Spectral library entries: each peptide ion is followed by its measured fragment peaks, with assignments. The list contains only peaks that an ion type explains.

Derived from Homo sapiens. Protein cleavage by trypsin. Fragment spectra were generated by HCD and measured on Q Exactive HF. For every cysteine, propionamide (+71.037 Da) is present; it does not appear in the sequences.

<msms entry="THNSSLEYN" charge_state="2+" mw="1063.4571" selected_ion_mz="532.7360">
<m_z>74.061 84.045 86.097 87.056 102.055 110.071 133.060 136.075 239.113 252.108 279.096 296.123 353.155 440.186 509.207 527.218 622.294 640.300 769.349</m_z>
<relInt>2 14 19 14 28 15 81 100 20 2 18 22 6 4 7 5 8 5 9</relInt>
<ann>"a1" "imm(E-H2O)" "imm(L/I)" "imm(N)" "imm(E)" "imm(H)" "y1" "imm(Y)" "b2" "internal HN" "y2-NH3" "y2" "b3" "b4" "b5-H2O" "b5" "b6-H2O" "b6" "b7"</ann>
</msms>
How sure: almost certain, 99%